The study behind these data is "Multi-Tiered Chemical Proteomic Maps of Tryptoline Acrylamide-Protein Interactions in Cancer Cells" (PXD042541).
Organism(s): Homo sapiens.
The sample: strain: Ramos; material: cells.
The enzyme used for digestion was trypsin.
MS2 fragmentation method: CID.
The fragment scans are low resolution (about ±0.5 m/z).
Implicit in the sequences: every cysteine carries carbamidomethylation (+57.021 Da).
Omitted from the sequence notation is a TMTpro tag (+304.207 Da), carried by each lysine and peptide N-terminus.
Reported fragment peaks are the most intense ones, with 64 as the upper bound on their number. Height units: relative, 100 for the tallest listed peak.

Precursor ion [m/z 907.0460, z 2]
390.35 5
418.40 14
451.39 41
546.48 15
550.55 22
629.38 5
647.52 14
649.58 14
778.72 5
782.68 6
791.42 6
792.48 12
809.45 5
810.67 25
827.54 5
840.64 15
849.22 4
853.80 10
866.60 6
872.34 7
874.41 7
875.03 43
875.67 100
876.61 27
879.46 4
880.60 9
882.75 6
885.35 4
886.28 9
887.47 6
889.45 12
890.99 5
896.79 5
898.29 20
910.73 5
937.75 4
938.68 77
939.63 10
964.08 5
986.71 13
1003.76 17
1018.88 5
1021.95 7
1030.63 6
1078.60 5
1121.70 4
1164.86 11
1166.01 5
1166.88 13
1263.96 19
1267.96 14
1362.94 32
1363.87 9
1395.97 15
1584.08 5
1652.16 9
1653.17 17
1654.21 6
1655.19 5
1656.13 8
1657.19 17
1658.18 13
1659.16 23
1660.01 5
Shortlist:
- LQTYQPEVVK (confidence 0.99)
Elemental formula: C71[13C]14H139N15[15N]4O23
Calculated monoisotopic mass: 1812.0642 Da
Matched intensity: 64%
Bonds covered: 9 of 9
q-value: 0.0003
Neutral mass: 1812.077 Da
Residues whose order the peaks leave open: none
Identified fragments: 875.67 -> y5; 938.68 -> b5; 451.39 -> y1; 1362.94 -> b9; 876.61 -> y5 iso1; 810.67 -> b4; 550.55 -> y2; 898.29 -> p-H2O(2+); 1263.96 -> b8; 1003.76 -> y6; 546.48 -> b2; 1395.97 -> y9; 647.52 -> b3; 649.58 -> y3; 1267.96 -> y8; 418.40 -> b1; 986.71 -> y6-NH3; 1166.88 -> y7; 792.48 -> b4-H2O; 1164.86 -> b7; 939.63 -> b5 iso1; 1363.87 -> b9 iso1; 782.68 -> a4; 1166.01 -> b7 iso1; 390.35 -> a1; 778.72 -> y4; 910.73 -> a5